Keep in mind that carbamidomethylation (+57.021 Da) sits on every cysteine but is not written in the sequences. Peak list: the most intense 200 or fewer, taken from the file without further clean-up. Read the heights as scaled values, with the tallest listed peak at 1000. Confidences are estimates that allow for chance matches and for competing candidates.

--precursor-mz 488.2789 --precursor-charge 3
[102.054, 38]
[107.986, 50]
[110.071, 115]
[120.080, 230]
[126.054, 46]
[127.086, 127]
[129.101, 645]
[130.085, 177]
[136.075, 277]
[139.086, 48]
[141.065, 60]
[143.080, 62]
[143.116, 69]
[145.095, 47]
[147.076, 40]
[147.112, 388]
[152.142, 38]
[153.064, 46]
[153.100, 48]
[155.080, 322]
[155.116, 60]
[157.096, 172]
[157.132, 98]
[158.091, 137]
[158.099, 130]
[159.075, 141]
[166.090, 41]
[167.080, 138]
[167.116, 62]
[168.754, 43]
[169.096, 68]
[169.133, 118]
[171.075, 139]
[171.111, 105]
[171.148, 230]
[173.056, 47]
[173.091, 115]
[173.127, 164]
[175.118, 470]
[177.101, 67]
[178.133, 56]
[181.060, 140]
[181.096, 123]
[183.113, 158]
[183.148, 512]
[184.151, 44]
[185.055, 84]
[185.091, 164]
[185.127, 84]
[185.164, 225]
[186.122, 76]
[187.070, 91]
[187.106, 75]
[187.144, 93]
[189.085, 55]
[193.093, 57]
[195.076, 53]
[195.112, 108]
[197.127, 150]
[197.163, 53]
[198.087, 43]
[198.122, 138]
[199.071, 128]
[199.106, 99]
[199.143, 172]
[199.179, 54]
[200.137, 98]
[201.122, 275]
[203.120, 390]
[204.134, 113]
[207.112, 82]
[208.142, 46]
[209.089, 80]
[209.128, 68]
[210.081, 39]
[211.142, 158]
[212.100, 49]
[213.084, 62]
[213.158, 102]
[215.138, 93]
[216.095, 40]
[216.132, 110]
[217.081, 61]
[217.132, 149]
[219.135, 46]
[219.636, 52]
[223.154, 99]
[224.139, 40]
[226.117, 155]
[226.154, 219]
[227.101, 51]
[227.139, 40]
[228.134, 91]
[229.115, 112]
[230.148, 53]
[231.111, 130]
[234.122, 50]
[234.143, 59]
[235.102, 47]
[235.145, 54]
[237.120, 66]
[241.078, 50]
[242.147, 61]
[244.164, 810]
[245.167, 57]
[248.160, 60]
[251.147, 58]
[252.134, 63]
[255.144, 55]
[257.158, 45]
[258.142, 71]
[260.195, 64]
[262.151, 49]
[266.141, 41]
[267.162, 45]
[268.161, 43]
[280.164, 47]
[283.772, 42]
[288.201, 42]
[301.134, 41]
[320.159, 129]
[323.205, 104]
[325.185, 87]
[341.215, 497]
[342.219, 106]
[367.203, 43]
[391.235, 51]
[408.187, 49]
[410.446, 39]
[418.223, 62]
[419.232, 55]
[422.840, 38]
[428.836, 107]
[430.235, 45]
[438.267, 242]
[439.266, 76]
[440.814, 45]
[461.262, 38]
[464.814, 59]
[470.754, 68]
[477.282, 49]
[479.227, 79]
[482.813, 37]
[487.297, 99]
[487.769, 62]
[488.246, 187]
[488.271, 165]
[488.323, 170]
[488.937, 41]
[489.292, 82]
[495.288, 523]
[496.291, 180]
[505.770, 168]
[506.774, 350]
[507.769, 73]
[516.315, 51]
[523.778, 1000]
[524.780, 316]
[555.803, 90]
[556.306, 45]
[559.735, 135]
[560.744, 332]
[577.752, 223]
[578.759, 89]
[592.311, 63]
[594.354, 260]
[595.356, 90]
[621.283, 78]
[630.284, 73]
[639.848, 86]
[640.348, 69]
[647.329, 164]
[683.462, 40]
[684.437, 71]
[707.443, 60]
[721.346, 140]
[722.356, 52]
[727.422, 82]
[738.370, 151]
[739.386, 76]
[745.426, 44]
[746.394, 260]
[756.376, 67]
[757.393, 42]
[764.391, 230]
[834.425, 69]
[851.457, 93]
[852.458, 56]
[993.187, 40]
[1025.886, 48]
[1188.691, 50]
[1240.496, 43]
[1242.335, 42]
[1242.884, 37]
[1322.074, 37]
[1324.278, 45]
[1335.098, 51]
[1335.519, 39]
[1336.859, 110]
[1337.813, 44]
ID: ESSKPINIVGPPPK, probability 0.99
Mods: none
Theoretical neutral mass: 1461.8191 Da
Matched intensity: 24%
Bond coverage: 9 of 13
From protein: Carboxylic ester hydrolase (MGAL_10B003787, A0A8B6FDR5)
Protein positions: 455-468
Species: Mytilus galloprovincialis
Neutral mass: 1461.815 Da
Order taken from the database: E1-S2, S3-K4, P5-N7
Ion assignments: [(102.054, "a1"), (129.101, "y1-H2O"), (130.085, "y1-NH3"), (147.112, "y1"), (171.111, "y3^2"), (189.085, "a2"), (199.071, "b2-H2O"), (217.081, "b2"), (219.636, "y4^2"), (226.154, "y2-H2O"), (227.139, "y2-NH3"), (244.164, "y2"), (245.167, "y2+i"), (252.134, "GPP internal"), (323.205, "y3-H2O"), (325.185, "PIN internal"), (341.215, "y3"), (342.219, "y3+i"), (438.267, "y4"), (439.266, "y4+i"), (495.288, "y5"), (496.291, "y5+i"), (516.315, "y10^2"), (594.354, "y6"), (595.356, "y6+i"), (707.443, "y7"), (738.370, "b7-H2O"), (756.376, "b7"), (851.457, "b8-H2O"), (852.458, "b8-H2O+i")]

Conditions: The material is from Mytilus galloprovincialis. Experimental condition: material: digestive gland. The digesting enzyme was trypsin. Spectra were acquired on LTQ Orbitrap Velos.